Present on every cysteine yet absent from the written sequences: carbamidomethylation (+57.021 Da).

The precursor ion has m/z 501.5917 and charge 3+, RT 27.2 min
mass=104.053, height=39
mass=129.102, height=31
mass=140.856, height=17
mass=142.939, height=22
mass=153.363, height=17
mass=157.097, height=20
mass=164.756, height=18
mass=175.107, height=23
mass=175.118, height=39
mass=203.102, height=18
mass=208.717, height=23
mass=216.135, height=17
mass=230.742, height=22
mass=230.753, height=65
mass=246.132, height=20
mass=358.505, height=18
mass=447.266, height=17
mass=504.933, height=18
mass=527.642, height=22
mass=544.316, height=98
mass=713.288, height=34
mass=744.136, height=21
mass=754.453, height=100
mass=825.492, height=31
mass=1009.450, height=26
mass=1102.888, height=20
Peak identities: {"175.12": "y1 +R", "447.27": "y4 +GSK", "544.32": "y5 +P", "754.45": "y7 +PI", "825.49": "y8 +A", "203.10": "b2 +TT", "175.11": "a2", "216.14": "int. SK", "104.05": "imm(M)"}
Best candidate: TTTENMAPIPGSKR
Assignment confidence: 90%
Modified residues: none
Molecular formula: C62H107N19O22S
Theoretical neutral mass: 1501.7559 Da
Error: -1.7 ppm
Intensity explained: 48%
Bonds covered: 6 of 13
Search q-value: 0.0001

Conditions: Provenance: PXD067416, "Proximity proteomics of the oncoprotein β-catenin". Sampled organism(s): Homo sapiens. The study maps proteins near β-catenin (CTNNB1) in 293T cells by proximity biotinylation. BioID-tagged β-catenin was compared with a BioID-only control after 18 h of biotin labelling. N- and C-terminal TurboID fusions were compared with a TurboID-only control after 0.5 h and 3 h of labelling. The sample: strain: HEK293T; material: cells, streptavidin pull-down of biotinylated proteins; treatment: biotin; dose: 500 µM biotin; time: 0.5 h biotin labelling; medium: DMEM with 10% fetal bovine serum. Peptides were produced with trypsin as the protease. Fragmentation: HCD; instrument: LTQ Orbitrap Velos.